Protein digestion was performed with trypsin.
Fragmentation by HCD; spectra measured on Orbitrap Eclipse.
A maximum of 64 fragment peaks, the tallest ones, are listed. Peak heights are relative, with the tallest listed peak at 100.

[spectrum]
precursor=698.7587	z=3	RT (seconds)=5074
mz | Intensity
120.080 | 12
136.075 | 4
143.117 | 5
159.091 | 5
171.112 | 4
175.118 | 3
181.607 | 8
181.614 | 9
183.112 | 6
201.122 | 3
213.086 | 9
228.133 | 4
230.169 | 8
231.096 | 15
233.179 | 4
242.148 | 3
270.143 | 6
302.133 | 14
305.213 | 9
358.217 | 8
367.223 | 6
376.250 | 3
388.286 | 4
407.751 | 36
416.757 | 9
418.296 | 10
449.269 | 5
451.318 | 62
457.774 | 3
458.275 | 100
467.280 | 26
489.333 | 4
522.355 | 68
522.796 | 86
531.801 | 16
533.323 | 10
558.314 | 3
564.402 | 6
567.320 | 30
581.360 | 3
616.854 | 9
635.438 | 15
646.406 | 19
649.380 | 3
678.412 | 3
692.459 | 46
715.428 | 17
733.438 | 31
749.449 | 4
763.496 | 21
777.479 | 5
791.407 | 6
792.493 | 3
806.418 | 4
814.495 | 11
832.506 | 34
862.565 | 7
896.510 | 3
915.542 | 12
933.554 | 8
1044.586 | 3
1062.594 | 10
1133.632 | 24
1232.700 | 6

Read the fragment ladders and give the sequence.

Given a precursor m/z of 698.7587 and a charge of 3+, the neutral mass equals 2093.254 Da.

y-ion series, C-terminus onward, starting at 19.018 (water plus a proton):
y1 451.318: +432.300 = K(+304.21)
y2 522.355: +71.037 = A
y3 635.438: +113.083 = L/I
y4 692.459: +57.021 = G
y5 763.496: +71.037 = A
y6 862.565: +99.069 = V
MH+ minus the last y ion: 1231.70 = residues left unassigned

The b series goes from the N-terminus, and its starting value is a proton (1.007):
b1 418.296: +417.289 = L/I with the terminal +304.21
b2 533.323: +115.027 = D
b3 646.406: +113.083 = L/I
b4 733.438: +87.032 = S
b5 832.506: +99.068 = V
b6 933.554: +101.048 = T
b7 1062.594: +129.040 = E
b8 1133.632: +71.038 = A
b9 1232.700: +99.068 = V

The matched peptide reads (tmtpro)-LDLSVTEAVVAGIAK(tmtpro) and has a calculated mass of 2093.259 Da. These steps cannot tell L from I.

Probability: 0.99
What each peak is: 451.318 = y(1); 522.355 = y(2); 635.438 = y(3); 692.459 = y(4); 763.496 = y(5); 862.565 = y(6); 581.360 = y(9)^2+; 418.296 = b(1); 533.323 = b(2); 646.406 = b(3); 733.438 = b(4); 832.506 = b(5); 933.554 = b(6); 1062.594 = b(7); 1133.632 = b(8); 1232.700 = b(9); 715.428 = b(4)-H2O; 814.495 = b(5)-H2O; 915.542 = b(6)-H2O; 1044.586 = b(7)-H2O; 143.117 = int(AV-CO); 171.112 = int(AV); 183.112 = int(LS-H2O); 201.122 = int(LS); 213.086 = int(TE-H2O); 228.133 = int(VAG); 231.096 = int(TE); 242.148 = int(AGI); 302.133 = int(TEA); 305.213 = cleaved tag